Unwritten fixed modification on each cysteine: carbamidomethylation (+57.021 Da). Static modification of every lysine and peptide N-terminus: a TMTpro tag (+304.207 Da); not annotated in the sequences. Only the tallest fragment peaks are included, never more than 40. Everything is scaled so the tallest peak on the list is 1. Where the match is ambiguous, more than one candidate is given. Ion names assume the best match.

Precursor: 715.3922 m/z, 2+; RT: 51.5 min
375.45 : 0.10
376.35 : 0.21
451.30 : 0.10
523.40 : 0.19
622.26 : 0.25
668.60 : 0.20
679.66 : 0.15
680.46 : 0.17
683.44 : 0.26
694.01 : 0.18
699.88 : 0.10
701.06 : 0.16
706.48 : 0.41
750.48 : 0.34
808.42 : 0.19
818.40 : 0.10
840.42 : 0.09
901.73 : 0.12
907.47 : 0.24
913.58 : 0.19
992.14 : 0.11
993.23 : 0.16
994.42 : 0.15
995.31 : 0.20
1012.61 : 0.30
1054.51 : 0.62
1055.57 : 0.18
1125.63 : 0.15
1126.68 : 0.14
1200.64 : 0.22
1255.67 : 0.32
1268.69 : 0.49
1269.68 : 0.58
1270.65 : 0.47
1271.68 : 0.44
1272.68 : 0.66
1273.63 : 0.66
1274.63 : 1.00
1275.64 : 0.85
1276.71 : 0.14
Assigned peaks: y5 680.46; y6 808.42; y7 907.47; y8 1054.51; b1 376.35; b2 523.40; b4 750.48; b5 913.58; b6 1012.61; b7 1126.68; b8 1255.67; precursor-H2O 2+ 706.48; y8 isotope 1055.57
Candidates, best first:
1) AFVQYVNER (very high)
PTMs: only the fixed ones
Elemental formula: C59[13C]7H101N15[15N]2O18
Theoretical neutral mass: 1428.7686 Da
Mass error: +0.9 ppm
Matched intensity: 30%
Protein: Heterogeneous nuclear ribonucleoproteins C1/C2 (HNRNPC, P07910)
Residues: 53-61
Species: Homo sapiens
Order not shown by the fragments: none

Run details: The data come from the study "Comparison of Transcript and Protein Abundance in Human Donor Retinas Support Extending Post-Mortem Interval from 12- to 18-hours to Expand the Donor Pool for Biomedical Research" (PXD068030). The sample comes from Homo sapiens. The sample: material: retina (macular punch inferior to fovea); mixed in multiplex: post-mortem interval 12 h and 18 h, 7 donors; fraction: high pH fraction 27% acetonitrile. The protease used was trypsin. Spectra from Orbitrap Eclipse, fragmentation method CID. The fragment scans are low resolution (about ±0.5 m/z).